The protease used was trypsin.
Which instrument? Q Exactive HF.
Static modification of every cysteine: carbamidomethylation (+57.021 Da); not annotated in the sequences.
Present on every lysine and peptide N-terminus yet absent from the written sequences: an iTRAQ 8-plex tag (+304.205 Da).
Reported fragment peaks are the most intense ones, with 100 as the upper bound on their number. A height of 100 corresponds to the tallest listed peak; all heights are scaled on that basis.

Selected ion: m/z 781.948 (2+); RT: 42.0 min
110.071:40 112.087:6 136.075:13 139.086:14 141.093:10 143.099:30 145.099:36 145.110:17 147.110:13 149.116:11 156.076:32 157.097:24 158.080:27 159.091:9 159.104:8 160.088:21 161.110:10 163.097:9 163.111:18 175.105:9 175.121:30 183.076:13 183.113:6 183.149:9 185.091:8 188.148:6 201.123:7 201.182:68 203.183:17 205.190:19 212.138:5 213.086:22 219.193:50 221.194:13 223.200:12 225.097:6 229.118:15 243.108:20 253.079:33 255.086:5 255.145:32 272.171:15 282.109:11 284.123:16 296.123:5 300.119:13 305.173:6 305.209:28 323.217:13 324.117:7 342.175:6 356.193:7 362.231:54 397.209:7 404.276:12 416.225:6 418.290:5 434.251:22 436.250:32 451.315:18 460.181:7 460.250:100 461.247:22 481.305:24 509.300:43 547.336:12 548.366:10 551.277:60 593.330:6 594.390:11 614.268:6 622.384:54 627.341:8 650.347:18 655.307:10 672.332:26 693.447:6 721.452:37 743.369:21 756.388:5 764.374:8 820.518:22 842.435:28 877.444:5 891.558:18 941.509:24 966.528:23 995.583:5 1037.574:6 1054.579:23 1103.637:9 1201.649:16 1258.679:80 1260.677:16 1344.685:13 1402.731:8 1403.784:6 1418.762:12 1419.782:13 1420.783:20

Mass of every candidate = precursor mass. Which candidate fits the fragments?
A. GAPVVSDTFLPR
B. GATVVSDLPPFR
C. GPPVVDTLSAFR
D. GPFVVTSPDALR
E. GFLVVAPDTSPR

GFLVVAPDTSPR, labeled E.

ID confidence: very high, 99%
Interpreted peaks:
m/z 112.087: imm R-NH3
m/z 175.121: y1
m/z 255.145: y2-NH3
m/z 272.171: y2
m/z 284.123: internal-APD
m/z 305.209: cleaved tag
m/z 342.175: y3-NH3
m/z 362.231: b1
m/z 460.250: y4
m/z 481.305: a2
m/z 509.300: b2
m/z 594.390: a3
m/z 622.384: b3
m/z 655.307: y6-NH3
m/z 672.332: y6
m/z 721.452: b4
m/z 743.369: y7
m/z 820.518: b5
m/z 842.435: y8
m/z 891.558: b6
m/z 941.509: y9
m/z 1037.574: y10-NH3
m/z 1054.579: y10
m/z 1103.637: b8
m/z 1201.649: y11